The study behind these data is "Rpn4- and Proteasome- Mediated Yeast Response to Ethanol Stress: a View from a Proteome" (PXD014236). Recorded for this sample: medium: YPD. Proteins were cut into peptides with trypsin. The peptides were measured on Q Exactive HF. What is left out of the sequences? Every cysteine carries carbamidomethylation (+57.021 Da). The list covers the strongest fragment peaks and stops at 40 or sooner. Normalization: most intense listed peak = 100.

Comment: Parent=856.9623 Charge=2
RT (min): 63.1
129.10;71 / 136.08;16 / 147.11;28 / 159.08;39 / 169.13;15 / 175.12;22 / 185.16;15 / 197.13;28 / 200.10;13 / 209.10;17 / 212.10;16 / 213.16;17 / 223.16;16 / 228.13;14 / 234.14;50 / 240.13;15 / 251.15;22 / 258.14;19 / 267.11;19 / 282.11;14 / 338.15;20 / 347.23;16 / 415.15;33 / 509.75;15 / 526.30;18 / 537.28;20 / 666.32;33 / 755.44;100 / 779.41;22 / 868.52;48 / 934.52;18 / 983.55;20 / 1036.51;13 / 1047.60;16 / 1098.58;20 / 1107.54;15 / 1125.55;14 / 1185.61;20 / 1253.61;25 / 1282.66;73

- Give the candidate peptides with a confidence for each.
  ASGIAHEISSTAQLLSK
ID confidence: 0.99

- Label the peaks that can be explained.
  y1-H2O 129.10, y2 234.14, b2 159.08, b7 666.32, y1 147.11, b13 1253.61, b8 779.41, internal AHE 338.15, b6 537.28, internal SGI 258.14, y9 934.52, y10 1047.60, y3 347.23, internal SGI-H2O 240.13, b12-H2O 1107.54, b12 1125.55, b11-H2O 1036.51

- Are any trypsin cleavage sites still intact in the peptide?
  No site was missed.

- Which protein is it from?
  Integral membrane protein SED5 (SED5, Q01590), residues 58 to 74.

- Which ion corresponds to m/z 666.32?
  m/z 666.32: b7, the first 7 residues (ASGIAHE), charge 1+.